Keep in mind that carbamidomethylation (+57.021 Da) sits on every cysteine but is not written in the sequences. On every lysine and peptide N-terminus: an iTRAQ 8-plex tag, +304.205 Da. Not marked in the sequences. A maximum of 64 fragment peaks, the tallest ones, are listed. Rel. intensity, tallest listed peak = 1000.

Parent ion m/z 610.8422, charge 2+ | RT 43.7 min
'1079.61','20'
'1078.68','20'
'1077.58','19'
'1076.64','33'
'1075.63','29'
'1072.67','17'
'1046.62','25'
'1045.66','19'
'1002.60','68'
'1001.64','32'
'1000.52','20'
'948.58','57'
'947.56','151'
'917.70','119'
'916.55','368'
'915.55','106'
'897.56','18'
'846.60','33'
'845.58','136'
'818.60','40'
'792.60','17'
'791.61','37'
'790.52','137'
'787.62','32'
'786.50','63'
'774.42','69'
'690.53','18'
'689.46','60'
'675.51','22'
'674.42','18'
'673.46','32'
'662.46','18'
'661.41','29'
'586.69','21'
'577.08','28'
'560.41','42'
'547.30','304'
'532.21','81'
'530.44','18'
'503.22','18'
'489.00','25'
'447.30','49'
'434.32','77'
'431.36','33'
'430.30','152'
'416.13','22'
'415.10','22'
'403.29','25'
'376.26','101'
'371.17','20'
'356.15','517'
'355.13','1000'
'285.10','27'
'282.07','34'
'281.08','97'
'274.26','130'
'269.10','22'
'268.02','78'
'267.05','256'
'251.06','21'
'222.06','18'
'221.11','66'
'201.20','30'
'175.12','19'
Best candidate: AALEEEVR [99%]
Chemical formula: C45[13C]7H89N14[15N]O18; Calculated mass: 1219.6715 Da; Precursor error: -1.4 ppm; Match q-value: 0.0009; Measured neutral mass: 1219.670 Da
Ion assignments: 175.12 is y1, 267.05 is y4^2, 274.26 is y2, 376.26 is b1, 403.29 is y3, 430.30 is b2-NH3, 431.36 is b2-NH3 13C, 447.30 is b2, 532.21 is y4, 560.41 is b3, 689.46 is b4, 690.53 is b4 13C, 774.42 is y6, 790.52 is a5, 818.60 is b5, 845.58 is y7, 846.60 is y7 13C, 947.56 is b6, 948.58 is b6 13C, 1046.62 is b7

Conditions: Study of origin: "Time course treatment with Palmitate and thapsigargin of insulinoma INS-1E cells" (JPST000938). Organism(s): Rattus rattus. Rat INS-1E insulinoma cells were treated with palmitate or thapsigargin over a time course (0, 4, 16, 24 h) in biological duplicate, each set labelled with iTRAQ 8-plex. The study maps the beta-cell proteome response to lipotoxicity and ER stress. Sample details: material: INS-1E insulinoma cells; strain: INS-1E. Enzyme: trypsin. Acquisition details: instrument LTQ Orbitrap Velos, fragmentation CID. Fragments were measured at unit resolution, so match them within 0.5 m/z.